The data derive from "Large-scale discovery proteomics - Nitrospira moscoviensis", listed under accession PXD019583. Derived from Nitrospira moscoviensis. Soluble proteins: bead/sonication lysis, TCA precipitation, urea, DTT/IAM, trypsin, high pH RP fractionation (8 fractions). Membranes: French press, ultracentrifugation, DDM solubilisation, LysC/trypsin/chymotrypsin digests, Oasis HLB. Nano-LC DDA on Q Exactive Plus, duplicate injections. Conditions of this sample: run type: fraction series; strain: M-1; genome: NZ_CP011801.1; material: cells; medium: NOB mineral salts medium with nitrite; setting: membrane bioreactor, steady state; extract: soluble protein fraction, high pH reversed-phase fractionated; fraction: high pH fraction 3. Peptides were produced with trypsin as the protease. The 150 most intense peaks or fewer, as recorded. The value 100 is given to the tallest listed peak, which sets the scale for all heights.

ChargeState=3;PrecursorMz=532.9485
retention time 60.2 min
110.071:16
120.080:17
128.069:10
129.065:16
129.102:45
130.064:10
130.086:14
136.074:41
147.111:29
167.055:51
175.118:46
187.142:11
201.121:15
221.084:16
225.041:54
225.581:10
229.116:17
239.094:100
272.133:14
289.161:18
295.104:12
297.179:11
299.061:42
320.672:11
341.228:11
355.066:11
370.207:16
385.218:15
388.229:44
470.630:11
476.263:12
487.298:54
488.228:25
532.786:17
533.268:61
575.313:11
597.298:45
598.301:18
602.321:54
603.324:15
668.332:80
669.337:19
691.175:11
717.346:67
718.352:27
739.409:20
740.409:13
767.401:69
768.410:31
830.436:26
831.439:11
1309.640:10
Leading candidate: IDRPDAVIDDVVNR
Certainty: high
Molecular formula: C67H113N21O24
Precursor mass error: -1.9 ppm
Intensity explained: 50%
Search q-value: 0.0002
Order taken from the database: I1-D2, P4-D5
Peak annotations: y1 (175.118), a2 (201.121), b2 (229.116), y2-NH3 (272.133), y2 (289.161), b3 (385.218), y3 (388.229), y4 (487.298), b5 (597.298), b5 isotope (598.301), y5 (602.321), y5 isotope (603.324), b6 (668.332), b6 isotope (669.337), y6 (717.346), y6 isotope (718.352), a7 (739.409), a7 isotope (740.409), b7 (767.401), b7 isotope (768.410), y7 (830.436), y7 isotope (831.439)